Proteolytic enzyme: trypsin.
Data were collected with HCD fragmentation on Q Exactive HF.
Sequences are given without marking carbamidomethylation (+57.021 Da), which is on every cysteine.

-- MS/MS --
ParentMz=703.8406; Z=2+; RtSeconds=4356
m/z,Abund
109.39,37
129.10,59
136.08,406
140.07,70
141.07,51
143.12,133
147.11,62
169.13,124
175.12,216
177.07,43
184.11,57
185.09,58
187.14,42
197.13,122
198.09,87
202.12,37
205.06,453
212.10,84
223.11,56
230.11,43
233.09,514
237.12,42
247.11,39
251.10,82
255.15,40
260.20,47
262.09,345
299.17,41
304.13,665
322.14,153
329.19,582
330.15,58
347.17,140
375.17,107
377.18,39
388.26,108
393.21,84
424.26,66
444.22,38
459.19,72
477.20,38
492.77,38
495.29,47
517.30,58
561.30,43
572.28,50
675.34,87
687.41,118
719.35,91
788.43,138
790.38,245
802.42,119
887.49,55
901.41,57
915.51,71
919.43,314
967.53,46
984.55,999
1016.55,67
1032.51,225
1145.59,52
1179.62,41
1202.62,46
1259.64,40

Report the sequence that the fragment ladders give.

The precursor m/z of 703.8406 at charge 2+ translates to a neutral mass of 1405.667 Da.

y ladder, read from the C-terminal end, beginning with water plus a proton (19.018):
y1 175.12: +156.10 = R
y3 329.19: +154.07 = possibly G + P (order not shown)
y4 444.22: +115.03 = D
y5 572.28: +128.06 = Q
y6 719.35: +147.07 = F
y7 790.38: +71.03 = A
y8 919.43: +129.05 = E
y9 1032.51: +113.08 = L/I
y10 1145.59: +113.08 = L/I
y11 1202.62: +57.03 = G
y12 1259.64: +57.02 = G
Difference between MH+ and the last y ion: 147.03 = M(+15.99)

Reading the b ions from the N-terminus, with a proton (1.007) as the start:
b2 205.06: +204.05 = possibly G + M(+15.99) (order not shown)
b3 262.09: +57.03 = G
b4 375.17: +113.08 = L/I

These steps get as far as M(ox)GGLLEAFQD[gap 154.07]R, leaving the gaps open. L = Leu or Ile.

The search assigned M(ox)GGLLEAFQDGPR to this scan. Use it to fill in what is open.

The gap of 154.07 is GP, calculated 154.074.
Calculated mass 1405.666 Da; observed 1405.667 Da.

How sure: 99%
Assignments:
- y3, 329.19
- b2, 205.06
- b3, 262.09
- y8, 919.43
- y7, 790.38
- y9, 1032.51
- y1, 175.12
- a4, 347.17
- b4, 375.17
- y6, 719.35
- b3-CH4SO, 198.09
- b5-CH4SO, 424.26
- y8-H2O, 901.41
- y10, 1145.59
- b2-CH4SO, 141.07
- y5, 572.28
- y11, 1202.62
- a2, 177.07
- y12, 1259.64
- y2-NH3, 255.15
- y4, 444.22